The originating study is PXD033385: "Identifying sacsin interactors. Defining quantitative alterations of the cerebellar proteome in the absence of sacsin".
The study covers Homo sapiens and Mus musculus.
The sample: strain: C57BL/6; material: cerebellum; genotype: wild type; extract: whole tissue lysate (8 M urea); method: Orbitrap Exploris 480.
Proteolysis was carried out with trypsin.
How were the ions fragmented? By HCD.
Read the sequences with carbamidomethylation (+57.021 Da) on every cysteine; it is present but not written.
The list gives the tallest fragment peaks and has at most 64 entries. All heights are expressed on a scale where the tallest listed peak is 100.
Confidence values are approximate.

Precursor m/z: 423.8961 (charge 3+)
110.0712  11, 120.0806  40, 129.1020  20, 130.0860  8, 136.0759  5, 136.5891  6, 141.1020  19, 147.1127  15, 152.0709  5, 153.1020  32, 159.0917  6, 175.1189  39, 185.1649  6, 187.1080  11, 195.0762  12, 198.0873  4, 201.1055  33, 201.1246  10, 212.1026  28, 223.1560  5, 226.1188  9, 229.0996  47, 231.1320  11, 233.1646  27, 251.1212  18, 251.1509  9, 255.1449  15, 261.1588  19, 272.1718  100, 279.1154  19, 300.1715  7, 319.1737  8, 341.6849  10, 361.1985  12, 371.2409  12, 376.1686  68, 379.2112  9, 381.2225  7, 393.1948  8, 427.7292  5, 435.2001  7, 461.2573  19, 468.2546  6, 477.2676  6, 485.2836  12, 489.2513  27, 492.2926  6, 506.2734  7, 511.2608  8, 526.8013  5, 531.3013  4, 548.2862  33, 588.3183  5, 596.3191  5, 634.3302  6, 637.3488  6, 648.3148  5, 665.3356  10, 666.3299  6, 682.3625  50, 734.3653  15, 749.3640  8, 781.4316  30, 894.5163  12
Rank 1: PMFIVNT[Dehydrated]NVPR
Certainty: good
Lower-ranked matches: none
Calculated monoisotopic mass: 1268.6700 Da; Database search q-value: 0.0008; Measured neutral mass: 1268.666 Da; Residues whose order the peaks leave open: P1-M2, N6-T7
Annotated peaks:
175.1189 → y1
272.1718 → y2
136.5891 → y2 2+
371.2409 → y3
485.2836 → y4
682.3625 → y6
341.6849 → y6 2+
781.4316 → y7
894.5163 → y8
229.0996 → b2
376.1686 → b3
489.2513 → b4
588.3183 → b5
255.1449 → y2-NH3
468.2546 → y4-NH3
665.3356 → y6-NH3
201.1055 → a2
461.2573 → a4
198.0873 → NT[Dehydrated] internal
233.1646 → FI-CO internal
251.1212 → MF-CO internal
261.1588 → FI internal
279.1154 → MF internal
120.0806 → imm. F